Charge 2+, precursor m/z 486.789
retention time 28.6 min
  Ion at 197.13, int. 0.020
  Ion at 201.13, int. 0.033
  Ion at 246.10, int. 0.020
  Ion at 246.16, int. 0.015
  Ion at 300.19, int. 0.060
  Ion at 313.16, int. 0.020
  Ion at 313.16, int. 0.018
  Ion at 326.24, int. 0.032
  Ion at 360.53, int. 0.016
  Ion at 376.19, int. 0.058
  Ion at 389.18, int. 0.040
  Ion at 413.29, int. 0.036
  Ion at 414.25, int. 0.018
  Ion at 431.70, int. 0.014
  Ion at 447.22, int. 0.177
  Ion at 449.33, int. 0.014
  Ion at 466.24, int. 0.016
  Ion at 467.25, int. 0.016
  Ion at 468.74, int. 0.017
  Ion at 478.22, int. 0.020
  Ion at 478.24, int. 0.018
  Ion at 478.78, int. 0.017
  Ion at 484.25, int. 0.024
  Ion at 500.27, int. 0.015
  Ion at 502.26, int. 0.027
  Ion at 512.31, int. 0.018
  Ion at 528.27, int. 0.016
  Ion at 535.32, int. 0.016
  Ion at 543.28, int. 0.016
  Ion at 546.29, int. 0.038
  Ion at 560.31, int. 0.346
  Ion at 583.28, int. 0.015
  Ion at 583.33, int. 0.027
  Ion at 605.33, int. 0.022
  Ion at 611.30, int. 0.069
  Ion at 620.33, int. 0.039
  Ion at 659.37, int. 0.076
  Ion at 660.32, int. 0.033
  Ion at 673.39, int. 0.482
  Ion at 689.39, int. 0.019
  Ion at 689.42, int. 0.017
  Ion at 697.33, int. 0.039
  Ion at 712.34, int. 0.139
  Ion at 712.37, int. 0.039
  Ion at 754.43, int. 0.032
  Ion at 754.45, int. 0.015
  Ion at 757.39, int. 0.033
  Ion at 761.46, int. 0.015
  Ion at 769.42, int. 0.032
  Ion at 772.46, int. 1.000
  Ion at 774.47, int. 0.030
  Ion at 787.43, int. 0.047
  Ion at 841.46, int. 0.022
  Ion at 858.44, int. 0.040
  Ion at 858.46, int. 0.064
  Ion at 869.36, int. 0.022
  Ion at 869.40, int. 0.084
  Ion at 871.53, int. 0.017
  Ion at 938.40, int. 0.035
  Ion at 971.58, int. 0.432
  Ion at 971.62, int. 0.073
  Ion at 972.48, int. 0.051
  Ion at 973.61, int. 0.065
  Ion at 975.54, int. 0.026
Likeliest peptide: TVVLLADNK
Estimated probability: 99%
Also possible: none close
PTMs: none
Formula: C43H77N11O14
Calculated monoisotopic mass: 971.5651 Da
Observed mass: 971.563 Da
Ions assigned:
376.19  y3
447.22  y4
560.31  y5
673.39  y6
772.46  y7
871.53  y8
300.19  b3
543.28  y5-NH3
754.45  y7-H2O
326.24  internal VLL

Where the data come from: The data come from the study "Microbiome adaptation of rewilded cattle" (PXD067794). The sample under study is from Bos taurus. Sample conditions: material: feces; setting: rewilded free-ranging herd, forest and coastal foraging; extract: microbial cell protein, in-gel tryptic digest. The sample was digested using trypsin. MS used: timsTOF Pro.